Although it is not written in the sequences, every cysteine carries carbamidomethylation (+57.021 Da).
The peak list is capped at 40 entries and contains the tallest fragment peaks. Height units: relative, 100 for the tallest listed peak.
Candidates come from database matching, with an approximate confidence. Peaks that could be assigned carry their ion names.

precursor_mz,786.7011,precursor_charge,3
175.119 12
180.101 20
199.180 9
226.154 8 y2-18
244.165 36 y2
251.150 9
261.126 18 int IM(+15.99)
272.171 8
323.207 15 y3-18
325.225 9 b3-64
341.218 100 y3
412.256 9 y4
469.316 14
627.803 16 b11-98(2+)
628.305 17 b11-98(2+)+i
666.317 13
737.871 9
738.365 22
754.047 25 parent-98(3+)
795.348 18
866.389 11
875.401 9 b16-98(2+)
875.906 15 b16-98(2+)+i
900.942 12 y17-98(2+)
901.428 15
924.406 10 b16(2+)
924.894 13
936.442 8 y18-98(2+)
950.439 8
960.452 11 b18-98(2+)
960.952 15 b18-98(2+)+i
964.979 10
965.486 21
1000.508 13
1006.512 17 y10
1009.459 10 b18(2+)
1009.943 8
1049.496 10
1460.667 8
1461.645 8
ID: KIM(+15.99)APPERDMS(+79.97)PPEGDVAPPK
Estimated confidence: good
Mods: oxidation on M3 and phosphorylation on S11
Calculated mass: 2357.0797 Da
Precursor error: +0.8 ppm
Matched intensity: 58%
Bond coverage: 5 of 20
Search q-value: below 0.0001
Taxon: Mus musculus
Observed mass: 2357.081 Da
Order not shown by the fragments: K1-S11, P12-D16, P20-K21

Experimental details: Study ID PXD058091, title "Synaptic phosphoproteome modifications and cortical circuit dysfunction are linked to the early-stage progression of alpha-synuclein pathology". organism=Mus musculus. Sample conditions: strain: C57; material: sensorimotor cortex homogenate; treatment: alpha-synuclein preformed fibrils; time: 3 months post-injection; extract: phosphopeptide enrichment (PolyMAC). Proteins were proteolysed with trypsin. These are HCD spectra acquired on Orbitrap Fusion Lumos.